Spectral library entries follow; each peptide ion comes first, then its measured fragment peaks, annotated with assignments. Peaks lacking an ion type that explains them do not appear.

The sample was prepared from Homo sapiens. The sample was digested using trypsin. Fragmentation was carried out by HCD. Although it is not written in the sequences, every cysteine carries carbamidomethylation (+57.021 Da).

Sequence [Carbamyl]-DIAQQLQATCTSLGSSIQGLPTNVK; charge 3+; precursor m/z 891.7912
(101.07 87) = Imm-Q
(129.10 83) = y1-H2O
(147.11 77) = y1
(272.12 616) = b2
(299.17 63) = int(IQG)
(313.15 64) = int(PTN)
(313.19 83) = int(IAQ)
(328.16 65) = int(AQQ)
(343.16 565) = b3
(412.22 74) = int(PTNV)
(471.21 93) = b4
(541.30 64) = y5-NH3
(558.32 999) = y5
(599.28 227) = b5
(712.36 201) = b6
(728.43 434) = y7
(839.46 174) = y8-NH3
(856.48 207) = y8
(911.45 90) = b8
(969.57 63) = y9
(1056.59 57) = y10
(1143.63 77) = y11
(1200.66 284) = y12
Confidence: 0.99